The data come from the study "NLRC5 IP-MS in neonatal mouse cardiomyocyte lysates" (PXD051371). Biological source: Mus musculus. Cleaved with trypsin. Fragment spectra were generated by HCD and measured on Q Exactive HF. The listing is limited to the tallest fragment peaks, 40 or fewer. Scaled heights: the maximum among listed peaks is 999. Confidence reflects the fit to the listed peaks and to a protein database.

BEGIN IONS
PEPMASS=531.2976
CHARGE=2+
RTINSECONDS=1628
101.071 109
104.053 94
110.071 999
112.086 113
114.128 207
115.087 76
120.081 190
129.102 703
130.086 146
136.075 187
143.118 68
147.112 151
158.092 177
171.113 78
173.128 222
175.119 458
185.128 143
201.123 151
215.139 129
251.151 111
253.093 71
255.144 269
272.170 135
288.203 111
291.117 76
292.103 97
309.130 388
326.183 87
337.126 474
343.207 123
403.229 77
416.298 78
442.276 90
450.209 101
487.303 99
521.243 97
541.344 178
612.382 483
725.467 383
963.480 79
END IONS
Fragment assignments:
ion	m/z
y1 +R	175.119
y2 +P	272.170
y3 +A	343.207
y4 +V	442.276
y5 +V	541.344
y6 +A	612.382
y7 +L	725.467
b3 +(fo)-NGH	337.126
b4 +L	450.209
b5 +A	521.243
y1-NH3	158.092
y2-NH3	255.144
y3-NH3	326.183
a3	309.130
internal AV-CO	143.118
internal AV	171.113
internal LA	185.128
internal HL	251.151
H immonium	110.071
R-NH3 immonium	112.086
First choice: (fo)-NGHLAVVAPR, 90%
Elemental formula: C46H76N16O13; Monoisotopic mass: 1060.5778 Da; Error: +2.7 ppm; Intensity explained: 62%; Bond coverage: 7 of 9; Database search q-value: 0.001; Protein match: Unconventional myosin-Ic (Myo1c, Q9WTI7); Residues: 1050-1059; Observed mass: 1060.581 Da; Stretches of unproven order: N1-H3